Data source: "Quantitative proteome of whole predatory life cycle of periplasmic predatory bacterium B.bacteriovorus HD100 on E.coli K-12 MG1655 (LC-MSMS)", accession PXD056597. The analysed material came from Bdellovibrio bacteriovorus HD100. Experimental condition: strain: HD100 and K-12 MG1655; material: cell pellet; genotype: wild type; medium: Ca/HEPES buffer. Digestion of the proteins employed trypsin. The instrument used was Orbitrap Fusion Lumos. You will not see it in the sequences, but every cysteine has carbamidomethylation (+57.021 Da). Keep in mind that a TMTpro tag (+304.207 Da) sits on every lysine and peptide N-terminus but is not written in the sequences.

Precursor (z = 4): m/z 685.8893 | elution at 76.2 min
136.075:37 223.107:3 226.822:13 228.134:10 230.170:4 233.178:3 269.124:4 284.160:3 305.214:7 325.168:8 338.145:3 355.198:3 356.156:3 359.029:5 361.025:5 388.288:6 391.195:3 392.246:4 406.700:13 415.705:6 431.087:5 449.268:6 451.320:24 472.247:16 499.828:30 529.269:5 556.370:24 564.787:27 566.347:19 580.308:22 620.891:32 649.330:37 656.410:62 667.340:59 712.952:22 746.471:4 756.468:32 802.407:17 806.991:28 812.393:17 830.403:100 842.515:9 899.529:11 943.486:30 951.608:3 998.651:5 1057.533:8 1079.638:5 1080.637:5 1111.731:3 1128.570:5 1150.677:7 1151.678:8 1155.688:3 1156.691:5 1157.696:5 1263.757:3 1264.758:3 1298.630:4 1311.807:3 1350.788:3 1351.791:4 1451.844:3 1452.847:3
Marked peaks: 451.320 y1+, 566.347 y2+, 998.651 y3+, 499.828 y3++, 1111.731 y4+, 556.370 y4++, 620.891 y5++, 1311.807 y6+, 656.410 y6++, 712.952 y7++, 756.468 y8++, 806.991 y9++, 842.515 y10++, 899.529 y11++, 392.246 b1+, 449.268 b2+, 580.308 b3+, 667.340 b4+, 830.403 b5+, 943.486 b6+, 1057.533 b7+, 1128.570 b8+, 649.330 b4-H2O+, 812.393 b5-H2O+, 1298.630 b10-H2O+, 802.407 a5+, 228.134 int. IN, 391.195 int. YIN, 746.471 int. AEIK, 136.075 Y immonium, 305.214 cleaved tag
Best match: SGMSYINATSIAEIKDK (99%)
Modified residues: only the fixed ones; Error: -0.6 ppm; Explained intensity: 78%; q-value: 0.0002; Source protein: Guanosine monophosphate reductase (B9G79_10140, A0A1Z3N8V4); Location: 309-325; Measured neutral mass: 2739.528 Da